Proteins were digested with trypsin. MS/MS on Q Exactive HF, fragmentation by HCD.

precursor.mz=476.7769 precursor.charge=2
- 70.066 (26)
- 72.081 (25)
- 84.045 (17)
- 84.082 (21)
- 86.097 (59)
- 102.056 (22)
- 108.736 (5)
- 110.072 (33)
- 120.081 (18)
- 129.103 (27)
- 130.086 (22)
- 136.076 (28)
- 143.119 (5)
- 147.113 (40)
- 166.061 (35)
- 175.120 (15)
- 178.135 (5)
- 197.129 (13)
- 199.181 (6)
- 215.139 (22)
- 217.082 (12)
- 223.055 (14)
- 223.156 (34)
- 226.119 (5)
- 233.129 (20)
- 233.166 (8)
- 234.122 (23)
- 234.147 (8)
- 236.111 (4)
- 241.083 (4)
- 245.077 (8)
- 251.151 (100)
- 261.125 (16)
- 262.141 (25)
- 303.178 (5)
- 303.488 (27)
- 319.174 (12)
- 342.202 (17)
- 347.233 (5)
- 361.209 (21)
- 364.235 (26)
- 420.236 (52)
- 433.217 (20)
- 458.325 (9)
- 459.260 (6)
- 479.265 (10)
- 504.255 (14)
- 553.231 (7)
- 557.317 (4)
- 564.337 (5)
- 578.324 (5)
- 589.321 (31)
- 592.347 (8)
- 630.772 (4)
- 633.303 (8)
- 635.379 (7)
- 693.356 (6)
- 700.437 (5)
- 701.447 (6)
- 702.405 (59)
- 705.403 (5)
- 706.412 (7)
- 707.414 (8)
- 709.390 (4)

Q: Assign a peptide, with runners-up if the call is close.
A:
1) LHLLDVDK, 0.99

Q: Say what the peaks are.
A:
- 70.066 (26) ?
- 72.081 (25) imm V
- 84.045 (17) ?
- 84.082 (21) imm K-NH3
- 86.097 (59) imm L/I
- 102.056 (22) ?
- 108.736 (5) ?
- 110.072 (33) imm H
- 120.081 (18) ?
- 129.103 (27) y1-H2O
- 130.086 (22) y1-NH3
- 136.076 (28) ?
- 143.119 (5) ?
- 147.113 (40) y1
- 166.061 (35) ?
- 175.120 (15) ?
- 178.135 (5) ?
- 197.129 (13) ?
- 199.181 (6) ?
- 215.139 (22) ?
- 217.082 (12) ?
- 223.055 (14) ?
- 223.156 (34) a2
- 226.119 (5) ?
- 233.129 (20) ?
- 233.166 (8) ?
- 234.122 (23) ?
- 234.147 (8) ?
- 236.111 (4) ?
- 241.083 (4) ?
- 245.077 (8) ?
- 251.151 (100) b2
- 261.125 (16) ?
- 262.141 (25) y2
- 303.178 (5) ?
- 303.488 (27) ?
- 319.174 (12) ?
- 342.202 (17) LLD internal
- 347.233 (5) ?
- 361.209 (21) y3
- 364.235 (26) b3
- 420.236 (52) y7++
- 433.217 (20) ?
- 458.325 (9) ?
- 459.260 (6) ?
- 479.265 (10) HLLD internal
- 504.255 (14) ?
- 553.231 (7) ?
- 557.317 (4) ?
- 564.337 (5) ?
- 578.324 (5) ?
- 589.321 (31) y5
- 592.347 (8) b5
- 630.772 (4) ?
- 633.303 (8) ?
- 635.379 (7) ?
- 693.356 (6) ?
- 700.437 (5) ?
- 701.447 (6) ?
- 702.405 (59) y6
- 705.403 (5) ?
- 706.412 (7) ?
- 707.414 (8) ?
- 709.390 (4) ?